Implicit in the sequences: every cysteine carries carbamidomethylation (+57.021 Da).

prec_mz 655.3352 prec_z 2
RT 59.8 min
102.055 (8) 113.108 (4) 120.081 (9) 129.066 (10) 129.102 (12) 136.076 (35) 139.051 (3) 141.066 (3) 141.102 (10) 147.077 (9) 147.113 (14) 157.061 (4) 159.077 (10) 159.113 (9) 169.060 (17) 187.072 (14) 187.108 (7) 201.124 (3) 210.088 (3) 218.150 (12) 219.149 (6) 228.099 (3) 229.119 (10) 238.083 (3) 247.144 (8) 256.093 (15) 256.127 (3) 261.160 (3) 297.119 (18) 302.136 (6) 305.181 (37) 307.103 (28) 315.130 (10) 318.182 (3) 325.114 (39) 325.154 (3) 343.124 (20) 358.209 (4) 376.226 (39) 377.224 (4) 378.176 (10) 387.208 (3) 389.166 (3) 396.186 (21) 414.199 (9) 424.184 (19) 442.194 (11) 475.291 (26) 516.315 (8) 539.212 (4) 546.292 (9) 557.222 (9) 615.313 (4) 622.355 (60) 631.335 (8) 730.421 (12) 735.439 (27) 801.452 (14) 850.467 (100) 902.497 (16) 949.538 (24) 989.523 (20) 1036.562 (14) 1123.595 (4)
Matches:
  EGSSVDIFVASAK	confident
Calculated monoisotopic mass: 1308.6561 Da
Backbone bonds with an ion: 10 of 12
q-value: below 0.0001
From protein: Serine/threonine-protein kinase StkP (pknB, A0AAX1K050)
Protein's organism: Streptococcus mutans
Stretches of unproven order: E1-G2, V9-A10
What each peak is:
147.113: y1
218.150: y2
305.181: y3
475.291: y5
622.355: y6
735.439: y7
850.467: y8
949.538: y9
1036.562: y10
1123.595: y11
187.072: b2
129.102: y1-18
201.124: y2-17
358.209: y4-18
169.060: b2-18
256.093: b3-18
343.124: b4-18
442.194: b5-18
557.222: b6-18
102.055: a1
159.077: a2
159.113: int(SV-28)
187.108: int(SV)
219.149: int(FV-28)
229.119: int(DI)
247.144: int(FV)
261.160: int(IF)
302.136: int(SVD)
318.182: int(FVA)
389.166: int(SSVD)
120.081: imm F

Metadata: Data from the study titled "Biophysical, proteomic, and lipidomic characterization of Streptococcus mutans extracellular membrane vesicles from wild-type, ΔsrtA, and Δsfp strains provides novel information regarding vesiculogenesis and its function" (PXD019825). Derived from Streptococcus mutans serotype C. Bligh and Dyer protein extraction, trypsin/Lys-C digestion, nanoLC on C18 with a 260 min gradient, Q Exactive HF Orbitrap, label-free, data-dependent acquisition. The sample: material: cytoplasmic membrane; medium: Terleckyj defined medium; genotype: sfp deletion. Protease for the digest: trypsin. The instrument was Q Exactive HF.